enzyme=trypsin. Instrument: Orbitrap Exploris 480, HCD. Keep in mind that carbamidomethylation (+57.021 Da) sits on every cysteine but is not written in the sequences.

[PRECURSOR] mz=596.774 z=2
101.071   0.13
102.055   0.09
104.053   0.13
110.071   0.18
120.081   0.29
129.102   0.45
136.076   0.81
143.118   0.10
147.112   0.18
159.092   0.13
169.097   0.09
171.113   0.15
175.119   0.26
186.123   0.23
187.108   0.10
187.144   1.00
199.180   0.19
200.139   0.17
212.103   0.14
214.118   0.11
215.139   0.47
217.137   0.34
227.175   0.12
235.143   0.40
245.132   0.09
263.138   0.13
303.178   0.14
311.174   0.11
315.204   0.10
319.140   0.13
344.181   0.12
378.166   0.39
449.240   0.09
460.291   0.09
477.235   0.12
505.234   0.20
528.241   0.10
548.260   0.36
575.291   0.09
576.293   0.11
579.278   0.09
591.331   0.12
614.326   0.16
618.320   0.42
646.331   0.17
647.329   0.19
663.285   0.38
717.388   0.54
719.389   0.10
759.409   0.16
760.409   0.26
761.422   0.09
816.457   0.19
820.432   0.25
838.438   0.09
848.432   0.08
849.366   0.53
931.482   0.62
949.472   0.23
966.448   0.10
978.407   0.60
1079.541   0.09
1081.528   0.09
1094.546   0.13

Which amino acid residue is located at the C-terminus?
Arginine, R.

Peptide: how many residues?
Its length is 10 residues.

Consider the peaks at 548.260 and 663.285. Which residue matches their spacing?
The gap comes to 115.025. The residue that fits is aspartate (D), residue mass 115.027.

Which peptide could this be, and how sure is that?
{"TLEWDGANMR": "almost certain, 99%"}

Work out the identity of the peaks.
175.119 y1, 548.260 y5, 663.285 y6, 849.366 y7, 978.407 y8, 215.139 b2, 344.181 b3, 187.144 a2, 102.055 Imm-E, 104.053 Imm-M, 159.092 Imm-W
Probable second peptide in the scan: VYDVVISDGAR (2+, m/z 597.31): 263.138 b2, 303.178 y3, 378.166 b3, 477.235 b4, 505.234 y5, 618.320 y6, 717.388 y7, 816.457 y8, 931.482 y9, 1094.546 y10